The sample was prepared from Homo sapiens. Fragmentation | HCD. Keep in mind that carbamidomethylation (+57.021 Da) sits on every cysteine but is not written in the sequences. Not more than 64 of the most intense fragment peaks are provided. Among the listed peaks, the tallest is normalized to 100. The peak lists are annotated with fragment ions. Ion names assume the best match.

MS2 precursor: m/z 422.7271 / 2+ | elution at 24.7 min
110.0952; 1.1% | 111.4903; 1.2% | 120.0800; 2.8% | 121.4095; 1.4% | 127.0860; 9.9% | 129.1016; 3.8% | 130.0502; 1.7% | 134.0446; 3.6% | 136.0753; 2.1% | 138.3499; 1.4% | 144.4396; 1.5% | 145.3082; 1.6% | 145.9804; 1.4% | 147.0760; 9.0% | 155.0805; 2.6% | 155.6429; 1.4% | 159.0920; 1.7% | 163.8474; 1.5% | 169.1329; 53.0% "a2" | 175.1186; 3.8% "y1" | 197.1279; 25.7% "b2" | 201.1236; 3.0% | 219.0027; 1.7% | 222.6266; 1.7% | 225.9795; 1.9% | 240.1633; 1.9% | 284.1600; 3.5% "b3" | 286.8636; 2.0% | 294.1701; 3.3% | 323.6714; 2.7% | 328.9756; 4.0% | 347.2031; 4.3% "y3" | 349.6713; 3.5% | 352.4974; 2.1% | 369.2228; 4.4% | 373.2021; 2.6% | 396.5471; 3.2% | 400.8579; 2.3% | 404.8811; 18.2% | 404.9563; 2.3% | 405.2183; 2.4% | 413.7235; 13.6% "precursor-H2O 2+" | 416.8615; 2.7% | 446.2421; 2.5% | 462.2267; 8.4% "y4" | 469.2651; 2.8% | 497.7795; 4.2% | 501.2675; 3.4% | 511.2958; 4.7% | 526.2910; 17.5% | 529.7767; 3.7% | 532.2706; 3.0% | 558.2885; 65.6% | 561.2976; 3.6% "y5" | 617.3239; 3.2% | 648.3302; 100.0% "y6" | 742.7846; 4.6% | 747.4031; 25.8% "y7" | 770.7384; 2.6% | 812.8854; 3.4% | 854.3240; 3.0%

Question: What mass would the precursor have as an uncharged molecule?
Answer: It is 843.440 Da, since (m/z − 1.00728) × 2 gives that value.

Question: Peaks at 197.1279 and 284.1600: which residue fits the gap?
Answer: The difference is 87.0321, which corresponds to serine (S), residue mass 87.0320.

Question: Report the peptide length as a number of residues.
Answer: A total of 8 residues.

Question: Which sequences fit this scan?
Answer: PVSVDTAR, confident, 99%

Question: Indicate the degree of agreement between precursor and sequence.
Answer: The theoretical m/z is 422.7298, which gives an error of -6.4 ppm.

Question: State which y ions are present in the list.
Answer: y1, y3, y4, y5, y6 and y7.

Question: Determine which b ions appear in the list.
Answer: b2 and b3.

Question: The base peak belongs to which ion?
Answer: What appears at m/z 648.3302 is y6, namely the last 6 residues (SVDTAR), charge 1+.